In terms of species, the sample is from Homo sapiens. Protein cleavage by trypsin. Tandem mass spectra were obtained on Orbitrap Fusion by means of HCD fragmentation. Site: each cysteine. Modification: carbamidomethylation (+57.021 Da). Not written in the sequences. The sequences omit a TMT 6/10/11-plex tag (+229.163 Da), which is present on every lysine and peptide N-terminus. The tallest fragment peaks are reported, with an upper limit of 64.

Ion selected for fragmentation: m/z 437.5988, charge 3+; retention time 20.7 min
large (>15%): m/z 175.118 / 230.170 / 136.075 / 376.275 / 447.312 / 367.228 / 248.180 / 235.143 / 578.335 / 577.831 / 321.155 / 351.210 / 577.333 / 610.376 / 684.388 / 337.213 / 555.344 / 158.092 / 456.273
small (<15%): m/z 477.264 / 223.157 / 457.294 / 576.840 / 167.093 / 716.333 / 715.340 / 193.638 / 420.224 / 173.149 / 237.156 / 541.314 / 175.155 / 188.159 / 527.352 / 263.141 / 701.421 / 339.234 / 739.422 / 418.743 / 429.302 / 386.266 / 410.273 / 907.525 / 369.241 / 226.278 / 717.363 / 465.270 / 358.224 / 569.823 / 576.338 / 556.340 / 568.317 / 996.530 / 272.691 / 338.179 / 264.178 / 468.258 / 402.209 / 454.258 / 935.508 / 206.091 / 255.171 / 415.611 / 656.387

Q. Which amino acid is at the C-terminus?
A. Lysine (K).

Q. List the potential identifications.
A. RSVEYAK, 0.99

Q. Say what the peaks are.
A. y1 376.28, y2 447.31, y3 610.38, y4 739.42, b1 386.27, b1++ 193.64, b2++ 237.16, b4 701.42, b4++ 351.21, b6 935.51, b6++ 468.26, y2-H2O 429.30, y6-H2O 907.53, y6-H2O++ 454.26, b2-NH3 456.27, b3-NH3 555.34, b4-NH3 684.39, Imm-Y 136.08, intact tag 230.17